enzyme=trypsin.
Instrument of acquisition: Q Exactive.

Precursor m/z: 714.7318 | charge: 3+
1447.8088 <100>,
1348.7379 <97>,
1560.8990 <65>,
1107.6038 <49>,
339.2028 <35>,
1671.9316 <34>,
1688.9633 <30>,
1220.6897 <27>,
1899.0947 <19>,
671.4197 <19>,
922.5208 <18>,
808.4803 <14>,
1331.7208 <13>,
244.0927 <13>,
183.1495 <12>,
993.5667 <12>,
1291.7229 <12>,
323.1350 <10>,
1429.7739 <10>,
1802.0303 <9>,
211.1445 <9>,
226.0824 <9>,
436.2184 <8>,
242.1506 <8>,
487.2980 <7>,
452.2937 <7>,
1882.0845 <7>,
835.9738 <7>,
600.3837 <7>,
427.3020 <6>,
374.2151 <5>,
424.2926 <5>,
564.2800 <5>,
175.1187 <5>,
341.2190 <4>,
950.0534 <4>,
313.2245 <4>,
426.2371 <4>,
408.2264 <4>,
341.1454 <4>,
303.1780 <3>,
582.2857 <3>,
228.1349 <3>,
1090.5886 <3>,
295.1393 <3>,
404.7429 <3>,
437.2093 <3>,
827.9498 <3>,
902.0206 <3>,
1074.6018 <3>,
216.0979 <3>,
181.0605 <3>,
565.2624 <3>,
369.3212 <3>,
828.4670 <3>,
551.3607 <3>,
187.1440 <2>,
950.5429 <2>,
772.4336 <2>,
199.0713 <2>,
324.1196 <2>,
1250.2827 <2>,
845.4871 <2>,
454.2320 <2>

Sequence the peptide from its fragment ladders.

The precursor's neutral mass is 2141.174 Da, given m/z 714.7318 and charge 3+.

Here is the y series, read from the C-terminus and starting from water plus a proton (19.018):
y1 175.1187: +156.1009 = R
y2 303.1780: +128.0593 = Q
y3 374.2151: +71.0371 = A
y4 487.2980: +113.0829 = L/I
y5 600.3837: +113.0857 = L/I
y6 671.4197: +71.0360 = A
y7 808.4803: +137.0606 = H
y8 922.5208: +114.0405 = N
y9 993.5667: +71.0459 = A
y10 1107.6038: +114.0371 = N
y11 1220.6897: +113.0859 = L/I
y12 1291.7229: +71.0332 = A
y13 1348.7379: +57.0150 = G
y14 1447.8088: +99.0709 = V
y15 1560.8990: +113.0902 = L/I
y16 1688.9633: +128.0643 = Q
y17 1802.0303: +113.0670 = L/I
y18 1899.0947: +97.0644 = P
Remaining mass between the last y ion and MH+: 243.09 = a gap (could be D + Q, or E + N, or G + W, in either order)

b series read N-terminus first; origin at a proton (1.007):
b2 244.0927: +243.0854 = a gap (could be D + Q, or E + N, or G + W, in either order)
b3 341.1454: +97.0527 = P
b4 454.2320: +113.0866 = L/I
b5 582.2857: +128.0537 = Q

Reading, N- to C-terminus: <243.0854>PLQLVGALNANHALLAQR (unresolved stretches are given as masses). L = Leu or Ile.

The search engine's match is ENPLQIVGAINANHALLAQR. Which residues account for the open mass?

243.0854 = EN (calculated 243.086)
Whole peptide: calculated 2141.171 Da, measured 2141.174.

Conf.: confident
Annotation: 175.1187 [y1], 183.1495 [int PL-CO], 211.1445 [int PL], 216.0979 [a2], 226.0824 [b2-H2O], 228.1349 [int IN], 242.1506 [int LQ], 244.0927 [b2], 303.1780 [y2], 323.1350 [b3-H2O], 324.1196 [b3-NH3], 339.2028 [int PLQ], 341.1454 [b3], 341.2190 [int QIV], 374.2151 [y3], 404.7429 [y7 2+], 426.2371 [a4], 436.2184 [b4-H2O], 454.2320 [b4], 487.2980 [y4], 564.2800 [b5-H2O], 565.2624 [b5-NH3], 582.2857 [b5], 600.3837 [y5], 671.4197 [y6], 772.4336 [y15-NH3 2+], 808.4803 [y7], 922.5208 [y8], 950.0534 [y18 2+], 993.5667 [y9], 1107.6038 [y10], 1220.6897 [y11], 1291.7229 [y12], 1331.7208 [y13-NH3], 1348.7379 [y13], 1447.8088 [y14], 1560.8990 [y15], 1671.9316 [y16-NH3], 1688.9633 [y16], 1802.0303 [y17], 1882.0845 [y18-NH3], 1899.0947 [y18]